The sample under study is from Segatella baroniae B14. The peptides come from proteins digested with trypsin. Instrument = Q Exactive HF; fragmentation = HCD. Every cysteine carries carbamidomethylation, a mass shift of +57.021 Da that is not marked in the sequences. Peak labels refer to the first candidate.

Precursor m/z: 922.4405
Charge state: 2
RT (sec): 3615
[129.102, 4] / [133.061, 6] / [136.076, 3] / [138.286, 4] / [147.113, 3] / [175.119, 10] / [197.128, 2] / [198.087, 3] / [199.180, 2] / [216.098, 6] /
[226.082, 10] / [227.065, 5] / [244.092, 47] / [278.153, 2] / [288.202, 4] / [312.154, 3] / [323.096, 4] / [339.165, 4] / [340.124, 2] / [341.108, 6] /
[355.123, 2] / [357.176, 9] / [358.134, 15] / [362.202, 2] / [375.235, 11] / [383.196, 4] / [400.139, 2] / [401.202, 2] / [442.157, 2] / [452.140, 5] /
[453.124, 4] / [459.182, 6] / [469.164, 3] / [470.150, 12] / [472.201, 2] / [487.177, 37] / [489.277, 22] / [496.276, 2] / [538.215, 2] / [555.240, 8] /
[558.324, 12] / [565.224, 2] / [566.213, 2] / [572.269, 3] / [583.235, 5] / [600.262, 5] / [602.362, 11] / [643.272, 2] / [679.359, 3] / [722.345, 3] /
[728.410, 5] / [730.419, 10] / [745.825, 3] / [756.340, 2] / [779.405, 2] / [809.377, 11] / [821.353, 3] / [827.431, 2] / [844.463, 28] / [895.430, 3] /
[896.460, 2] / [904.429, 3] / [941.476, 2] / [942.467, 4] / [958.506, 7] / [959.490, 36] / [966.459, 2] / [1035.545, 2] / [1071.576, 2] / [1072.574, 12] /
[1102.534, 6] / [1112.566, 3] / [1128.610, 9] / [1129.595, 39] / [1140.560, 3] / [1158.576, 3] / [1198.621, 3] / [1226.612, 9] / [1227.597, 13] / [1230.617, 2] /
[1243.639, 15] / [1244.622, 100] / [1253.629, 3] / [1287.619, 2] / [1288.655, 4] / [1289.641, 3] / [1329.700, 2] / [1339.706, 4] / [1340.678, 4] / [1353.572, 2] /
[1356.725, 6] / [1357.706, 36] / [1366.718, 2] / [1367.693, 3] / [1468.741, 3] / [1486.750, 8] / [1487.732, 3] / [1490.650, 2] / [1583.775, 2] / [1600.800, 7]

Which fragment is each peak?
y1 +R: 175.119
y2 +L: 288.202
y3 +S: 375.235
y4 +N: 489.277
y5 +I: 602.362
y6 +Q: 730.419
y7 +N: 844.463
y8 +N(+0.98): 959.490
y9 +L: 1072.574
y10 +G: 1129.595
y11 +D: 1244.622
y12 +I: 1357.706
y12++: 679.359
y13 +E: 1486.750
y14 +N: 1600.800
b2 +DQ: 244.092
b3 +N: 358.134
b4 +E: 487.177
b5 +I: 600.262
y7-NH3: 827.431
y8-H2O: 941.476
y8-NH3: 942.467
y10-NH3: 1112.566
y11-H2O: 1226.612
y11-NH3: 1227.597
y12-H2O: 1339.706
y12-NH3: 1340.678
y13-H2O: 1468.741
y14-NH3: 1583.775
b2-H2O: 226.082
b2-NH3: 227.065
b3-H2O: 340.124
b3-NH3: 341.108
b4-H2O: 469.164
b4-NH3: 470.150
b5-NH3: 583.235
a2: 216.098
a4: 459.182
a5: 572.269
int. NEI-H2O: 339.165
int. NEI: 357.176
int. NEID: 472.201

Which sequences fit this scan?
DQNEIDGLN(+0.98)NQINSLR
ID confidence: 0.99

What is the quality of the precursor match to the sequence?
The mass error is -2.4 ppm, as the calculated m/z is 922.4427.

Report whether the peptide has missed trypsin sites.
The peptide contains none.

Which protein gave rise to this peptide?
Putative immunoreactive 43 kDa antigen PG32 (PBR_2501, D8DZE1), residues 217 to 232.

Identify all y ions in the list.
y1, y2, y3, y4, y5, y6, y7, y8, y9, y10, y11, y12, y13 and y14.